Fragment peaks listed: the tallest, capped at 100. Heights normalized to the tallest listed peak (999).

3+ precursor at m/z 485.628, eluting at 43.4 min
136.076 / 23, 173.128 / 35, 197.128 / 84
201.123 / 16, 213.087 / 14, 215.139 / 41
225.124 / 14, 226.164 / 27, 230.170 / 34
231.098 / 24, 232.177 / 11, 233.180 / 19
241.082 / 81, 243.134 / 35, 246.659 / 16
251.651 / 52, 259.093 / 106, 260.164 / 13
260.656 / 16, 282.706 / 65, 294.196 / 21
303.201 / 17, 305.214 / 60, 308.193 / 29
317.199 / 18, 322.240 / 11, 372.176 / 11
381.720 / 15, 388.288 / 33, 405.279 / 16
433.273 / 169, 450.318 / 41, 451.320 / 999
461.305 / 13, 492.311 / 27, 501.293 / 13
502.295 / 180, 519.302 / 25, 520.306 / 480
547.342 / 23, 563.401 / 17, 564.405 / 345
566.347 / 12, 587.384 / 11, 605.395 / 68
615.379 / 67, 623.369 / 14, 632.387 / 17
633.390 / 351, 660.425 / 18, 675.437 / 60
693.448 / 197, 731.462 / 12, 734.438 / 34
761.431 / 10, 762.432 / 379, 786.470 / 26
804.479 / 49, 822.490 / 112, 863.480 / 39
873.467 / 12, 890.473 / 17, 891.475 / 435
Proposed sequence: [TMTpro]-QSLEELK[TMTpro] (toss-up, 50%); else [TMTpro]-QSIEELK[TMTpro] (toss-up, 50%)
Assigned peaks for the first candidate: 451.32 -> y(1), 520.31 -> b(2), 891.48 -> b(5), 762.43 -> b(4), 633.39 -> b(3), 564.41 -> y(2), 693.45 -> y(3), 502.30 -> b(2)-H2O, 433.27 -> b(1), 822.49 -> y(4), 259.09 -> int EE, 241.08 -> int EE-H2O, 605.40 -> a(3), 615.38 -> b(3)-H2O, 282.71 -> y(2)++, 675.44 -> y(3)-H2O, 305.21 -> intact tag, 804.48 -> y(4)-H2O, 215.14 -> int LE-CO, 863.48 -> a(5), 243.13 -> int LE, 173.13 -> int SL-CO, 734.44 -> a(4), 226.16 -> y(1)++, 492.31 -> a(2), 231.10 -> int EE-CO, 405.28 -> a(1), 201.12 -> int SL, 225.12 -> int LE-H2O, 873.47 -> b(5)-H2O, 372.18 -> int LEE

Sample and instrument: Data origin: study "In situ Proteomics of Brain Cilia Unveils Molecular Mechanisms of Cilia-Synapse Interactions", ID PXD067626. In terms of species, the sample is from Mus musculus. Sample conditions: extract: streptavidin-enriched biotinylated proteins; fraction: fraction 5. Cleavage enzyme: trypsin. These are HCD spectra.